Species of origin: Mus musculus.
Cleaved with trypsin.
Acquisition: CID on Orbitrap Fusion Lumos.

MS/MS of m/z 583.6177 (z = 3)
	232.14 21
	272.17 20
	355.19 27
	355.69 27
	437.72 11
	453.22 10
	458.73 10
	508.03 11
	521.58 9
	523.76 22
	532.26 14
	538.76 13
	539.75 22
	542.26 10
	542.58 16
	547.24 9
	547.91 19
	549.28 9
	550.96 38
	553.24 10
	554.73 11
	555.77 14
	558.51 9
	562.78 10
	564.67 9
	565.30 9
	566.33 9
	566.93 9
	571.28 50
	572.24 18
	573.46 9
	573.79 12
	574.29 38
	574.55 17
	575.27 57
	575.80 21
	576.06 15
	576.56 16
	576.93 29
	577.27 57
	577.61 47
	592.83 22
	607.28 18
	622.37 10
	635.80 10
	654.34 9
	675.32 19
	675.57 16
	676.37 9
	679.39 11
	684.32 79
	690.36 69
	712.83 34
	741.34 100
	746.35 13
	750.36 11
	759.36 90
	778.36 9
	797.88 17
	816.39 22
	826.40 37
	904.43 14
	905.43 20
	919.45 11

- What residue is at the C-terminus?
  R (arginine).

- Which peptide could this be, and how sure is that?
  PGLGGPGPGPGASEDRDGR
How sure: 99%

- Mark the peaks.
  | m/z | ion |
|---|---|
| 232.14 | y2 |
| 607.28 | y12^2+ |
| 635.80 | y13^2+ |
| 684.32 | y14^2+ |
| 712.83 | y15^2+ |
| 741.34 | y16^2+ |
| 797.88 | y17^2+ |
| 532.26 | y17^3+ |
| 826.40 | y18^2+ |
| 690.36 | b9 |
| 759.36 | b17^2+ |
| 675.32 | y14-H2O^2+ |
| 750.36 | b17-H2O^2+ |
| 577.61 | parent-H2O^3+ |